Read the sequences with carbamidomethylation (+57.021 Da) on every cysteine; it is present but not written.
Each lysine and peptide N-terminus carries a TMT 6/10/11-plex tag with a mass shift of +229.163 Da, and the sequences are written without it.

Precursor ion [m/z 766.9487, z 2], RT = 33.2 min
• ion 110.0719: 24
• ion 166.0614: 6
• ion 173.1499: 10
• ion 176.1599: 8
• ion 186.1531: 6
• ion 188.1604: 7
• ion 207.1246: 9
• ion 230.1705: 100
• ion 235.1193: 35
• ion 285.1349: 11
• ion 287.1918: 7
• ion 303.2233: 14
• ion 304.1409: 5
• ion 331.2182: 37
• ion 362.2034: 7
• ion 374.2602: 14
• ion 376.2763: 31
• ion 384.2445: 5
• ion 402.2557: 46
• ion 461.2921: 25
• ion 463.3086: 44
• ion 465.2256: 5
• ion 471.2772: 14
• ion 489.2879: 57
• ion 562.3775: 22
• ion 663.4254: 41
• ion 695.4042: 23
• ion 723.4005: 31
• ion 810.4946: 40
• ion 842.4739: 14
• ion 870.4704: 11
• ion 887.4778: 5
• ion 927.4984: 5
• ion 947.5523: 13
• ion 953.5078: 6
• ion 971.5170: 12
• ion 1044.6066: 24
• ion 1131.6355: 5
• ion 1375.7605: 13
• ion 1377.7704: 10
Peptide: TASPHFTVSK (prob. 99%)
Elemental formula: C64[13C]8H115N15[15N]2O19
Monoisotopic mass: 1531.8764 Da
Precursor mass error: +4.2 ppm
Matched intensity: 89%
Backbone bonds with an ion: 9 of 9
Source protein: Titin (Ttn, A2ASS6)
Location: 812-821
Order not fixed by the main ion series: none
Fragment assignments: 110.07 is imm(H) | 207.12 is int PH-28 | 230.17 is cleaved tag | 235.12 is int PH | 285.13 is int HF | 303.22 is a1 | 331.22 is b1 | 362.20 is b5^2+ | 374.26 is a2 | 376.28 is y1 | 384.24 is b2-18 | 402.26 is b2 | 461.29 is a3 | 463.31 is y2 | 471.28 is b3-18 | 489.29 is b3 | 562.38 is y3 | 663.43 is y4 | 695.40 is a5 | 723.40 is b5 | 810.49 is y5 | 842.47 is a6 | 870.47 is b6 | 947.55 is y6 | 953.51 is b7-18 | 971.52 is b7 | 1044.61 is y7 | 1131.64 is y8

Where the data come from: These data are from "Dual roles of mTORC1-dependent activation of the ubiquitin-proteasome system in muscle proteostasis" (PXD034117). The origin of the sample is Mus musculus. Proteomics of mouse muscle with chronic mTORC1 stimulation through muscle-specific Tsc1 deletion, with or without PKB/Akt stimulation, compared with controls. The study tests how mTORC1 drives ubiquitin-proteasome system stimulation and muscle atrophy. For digestion, trypsin was used. Which instrument? Q Exactive HF.